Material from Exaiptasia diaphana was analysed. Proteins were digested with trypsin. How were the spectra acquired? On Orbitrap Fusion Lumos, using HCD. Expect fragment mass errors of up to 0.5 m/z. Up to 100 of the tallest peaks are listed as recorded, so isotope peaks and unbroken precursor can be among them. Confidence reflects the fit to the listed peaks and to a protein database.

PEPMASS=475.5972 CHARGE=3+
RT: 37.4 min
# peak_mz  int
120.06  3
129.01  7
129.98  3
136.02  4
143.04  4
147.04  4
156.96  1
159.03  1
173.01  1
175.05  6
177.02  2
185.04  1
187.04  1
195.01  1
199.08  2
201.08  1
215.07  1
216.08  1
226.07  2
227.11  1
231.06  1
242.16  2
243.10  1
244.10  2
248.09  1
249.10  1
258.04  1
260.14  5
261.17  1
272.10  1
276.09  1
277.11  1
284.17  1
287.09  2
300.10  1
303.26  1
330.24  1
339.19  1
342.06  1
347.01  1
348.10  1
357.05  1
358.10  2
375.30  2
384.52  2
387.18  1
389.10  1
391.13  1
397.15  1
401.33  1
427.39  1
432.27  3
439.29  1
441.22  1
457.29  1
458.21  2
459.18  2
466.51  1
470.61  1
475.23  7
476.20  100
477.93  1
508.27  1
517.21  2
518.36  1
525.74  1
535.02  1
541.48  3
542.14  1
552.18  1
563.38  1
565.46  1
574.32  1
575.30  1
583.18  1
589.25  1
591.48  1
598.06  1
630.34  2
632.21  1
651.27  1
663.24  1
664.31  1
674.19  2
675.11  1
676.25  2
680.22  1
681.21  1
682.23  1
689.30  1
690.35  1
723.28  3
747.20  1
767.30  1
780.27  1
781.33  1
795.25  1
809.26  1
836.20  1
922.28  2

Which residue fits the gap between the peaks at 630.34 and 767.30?
Observed 136.96, residue mass 137.06, matched to histidine (H).

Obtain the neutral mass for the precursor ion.
With 1.00728 as the proton mass, (m/z − 1.00728) × 3 = 1423.770 Da.

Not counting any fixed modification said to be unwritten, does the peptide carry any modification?
No modifications to list.

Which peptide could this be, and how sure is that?
DKLEATHIAADIK [99%]

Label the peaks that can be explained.
147.04 → y1
260.14 → y2
375.30 → y3
517.21 → y5
630.34 → y6
767.30 → y7
535.02 → y10²⁺
591.48 → y11²⁺
244.10 → b2
795.25 → b7
129.01 → y1-H2O
339.19 → b3-H2O

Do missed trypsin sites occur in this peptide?
Yes, 1; the enzyme did not cut after K2.

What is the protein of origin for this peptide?
UspA domain-containing protein (A0A913XP47), residues 80 to 92.

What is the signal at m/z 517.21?
The peak at m/z 517.21 is y5: the last 5 residues (AADIK), charge 1+.